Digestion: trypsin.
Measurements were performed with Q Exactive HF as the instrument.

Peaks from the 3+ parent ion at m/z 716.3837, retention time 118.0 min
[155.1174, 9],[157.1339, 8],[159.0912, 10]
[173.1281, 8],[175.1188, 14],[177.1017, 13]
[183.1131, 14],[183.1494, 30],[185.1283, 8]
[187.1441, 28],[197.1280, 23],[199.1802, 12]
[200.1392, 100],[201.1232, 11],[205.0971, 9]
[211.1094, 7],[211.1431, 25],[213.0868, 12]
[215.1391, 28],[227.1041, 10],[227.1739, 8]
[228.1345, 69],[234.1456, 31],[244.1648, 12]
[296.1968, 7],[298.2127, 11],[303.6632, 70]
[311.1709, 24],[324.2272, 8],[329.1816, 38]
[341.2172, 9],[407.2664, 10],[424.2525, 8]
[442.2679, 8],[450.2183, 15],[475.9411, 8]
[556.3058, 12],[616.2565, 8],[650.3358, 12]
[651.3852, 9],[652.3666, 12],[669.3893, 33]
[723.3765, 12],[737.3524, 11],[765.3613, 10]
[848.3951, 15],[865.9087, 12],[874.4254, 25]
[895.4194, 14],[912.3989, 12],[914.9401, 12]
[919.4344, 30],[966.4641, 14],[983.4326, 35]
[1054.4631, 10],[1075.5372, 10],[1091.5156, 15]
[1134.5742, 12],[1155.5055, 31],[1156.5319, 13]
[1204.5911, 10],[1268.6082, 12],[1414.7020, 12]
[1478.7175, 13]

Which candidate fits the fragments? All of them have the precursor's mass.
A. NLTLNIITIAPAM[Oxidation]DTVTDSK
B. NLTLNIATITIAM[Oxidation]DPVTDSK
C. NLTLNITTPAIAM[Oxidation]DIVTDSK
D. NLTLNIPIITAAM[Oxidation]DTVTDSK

D - NLTLNIPIITAAM[Oxidation]DTVTDSK.

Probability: 99%
Peak labels: 173.1281 is int. TV-28 | 183.1131 is int. TV-18 | 183.1494 is int. IP-28 | 187.1441 is int. LT-28 | 197.1280 is int. LT-18 | 199.1802 is int. II-28 | 200.1392 is a2 | 201.1232 is int. TV | 211.1094 is b2-17 | 211.1431 is int. IP | 215.1391 is int. LT | 227.1739 is int. II | 228.1345 is b2 | 234.1456 is y2 | 311.1709 is b3-18 | 324.2272 is int. IPI | 329.1816 is b3 | 341.2172 is int. LNI | 424.2525 is b4-18 | 442.2679 is b4 | 450.2183 is y4 | 556.3058 is b5 | 650.3358 is y6 | 651.3852 is b6-18 | 652.3666 is b6-17 | 669.3893 is b6 | 765.3613 is y7 | 848.3951 is y8-64 | 912.3989 is y8 | 919.4344 is y9-64 | 983.4326 is y9 | 1054.4631 is y10 | 1091.5156 is y11-64 | 1155.5055 is y11 | 1268.6082 is y12 | 1478.7175 is y14